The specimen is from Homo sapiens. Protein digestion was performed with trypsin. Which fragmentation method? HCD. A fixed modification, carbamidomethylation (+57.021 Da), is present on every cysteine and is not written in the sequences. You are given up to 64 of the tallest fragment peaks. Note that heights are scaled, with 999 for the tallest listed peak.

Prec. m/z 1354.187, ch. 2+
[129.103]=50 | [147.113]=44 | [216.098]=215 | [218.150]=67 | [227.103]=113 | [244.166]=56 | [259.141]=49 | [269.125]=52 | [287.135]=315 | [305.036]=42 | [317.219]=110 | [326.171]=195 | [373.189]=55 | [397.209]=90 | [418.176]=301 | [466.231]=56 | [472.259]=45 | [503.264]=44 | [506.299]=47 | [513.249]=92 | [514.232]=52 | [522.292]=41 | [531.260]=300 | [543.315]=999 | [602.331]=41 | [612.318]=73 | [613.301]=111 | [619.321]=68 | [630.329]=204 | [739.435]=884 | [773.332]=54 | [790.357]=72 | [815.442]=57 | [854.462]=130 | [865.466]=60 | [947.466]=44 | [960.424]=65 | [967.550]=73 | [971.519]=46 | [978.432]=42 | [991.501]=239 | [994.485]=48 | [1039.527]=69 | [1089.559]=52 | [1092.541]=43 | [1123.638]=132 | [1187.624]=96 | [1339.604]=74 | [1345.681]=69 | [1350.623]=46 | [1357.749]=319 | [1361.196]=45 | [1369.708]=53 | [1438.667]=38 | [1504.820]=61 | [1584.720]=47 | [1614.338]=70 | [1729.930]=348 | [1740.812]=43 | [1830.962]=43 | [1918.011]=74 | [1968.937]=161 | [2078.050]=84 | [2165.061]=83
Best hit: NTAMLVCSTPQFPHGVIDPVPEVAK (confidence 0.99)
Molecular formula: C120H191N31O36S2
Calculated monoisotopic mass: 2706.3509 Da
Share of listed intensity explained: 85%
Bond coverage: 18 of 24
From protein: Sphingosine-1-phosphate lyase 1 (SGPL1, O95470)
Precursor neutral mass: 2706.359 Da
Residues the ladder does not order: N1-T2, P10-Q11, P13-H14, G15-V16, P19-V20, P21-E22
Identified fragments:
y5: 543.32
y7: 739.44
y16: 1729.93
y13: 1357.75
b3: 287.14
b4: 418.18
b5: 531.26
b2: 216.10
b6: 630.33
IDP internal: 326.17
b18: 1968.94
y11: 1123.64
y8: 854.46
PE internal: 227.10
b6-NH3: 613.30
y3: 317.22
b5-H2O: 513.25
PEVA internal: 397.21
y19: 2078.05
b20: 2165.06
y18: 1918.01
b6-H2O: 612.32
y9: 967.55
b7: 790.36
y19(2+): 1039.53
prec-NH3(2+): 1345.68
PHGVID internal: 619.32
y2: 218.15
b9-H2O: 960.42
y14: 1504.82
y16(2+): 865.47
LVC internal: 373.19
b7-NH3: 773.33
b5-NH3: 514.23
b3-H2O: 269.13
y1-H2O: 129.10
a3: 259.14
b14: 1584.72
b12: 1350.62
a5: 503.26
y1: 147.11
b16: 1740.81
y17: 1830.96
b9: 978.43
PVPEV internal: 522.29
a6: 602.33